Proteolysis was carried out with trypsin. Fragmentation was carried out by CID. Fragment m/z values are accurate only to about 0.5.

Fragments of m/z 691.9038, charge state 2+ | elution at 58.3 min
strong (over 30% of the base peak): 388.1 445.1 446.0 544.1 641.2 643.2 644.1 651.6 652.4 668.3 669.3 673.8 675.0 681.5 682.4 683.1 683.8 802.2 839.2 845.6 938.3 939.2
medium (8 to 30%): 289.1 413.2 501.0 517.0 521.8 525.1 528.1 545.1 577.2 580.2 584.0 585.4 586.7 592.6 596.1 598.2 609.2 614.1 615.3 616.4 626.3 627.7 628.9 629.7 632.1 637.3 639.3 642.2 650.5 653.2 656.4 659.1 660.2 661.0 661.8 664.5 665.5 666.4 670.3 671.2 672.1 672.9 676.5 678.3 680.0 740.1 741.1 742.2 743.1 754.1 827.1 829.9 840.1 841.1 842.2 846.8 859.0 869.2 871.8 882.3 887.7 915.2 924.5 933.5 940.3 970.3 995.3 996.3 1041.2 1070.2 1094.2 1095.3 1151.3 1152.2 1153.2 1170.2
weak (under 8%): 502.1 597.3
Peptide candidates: {"VLEADIVVVGVGGR": "99%"}
Modified residues: none
Formula: C61H107N17O19
Intensity explained: 31%
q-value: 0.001
Measured neutral mass: 1381.793 Da
Order taken from the database: V1-A4, G12-R14
Assignments:
mz,ion
289.1,y3 +GGR
388.1,y4 +V
445.1,y5 +G
544.1,y6 +V
643.2,y7 +V
742.2,y8 +V
970.3,y10 +DI
413.2,b4
528.1,b5 +D
641.2,b6 +I
740.1,b7 +V
839.2,b8 +V
938.3,b9 +V
683.1,precursor-H2O^2+
446.0,y5 M+1
545.1,y6 M+1
644.1,y7 M+1
840.1,b8 M+1
939.2,b9 M+1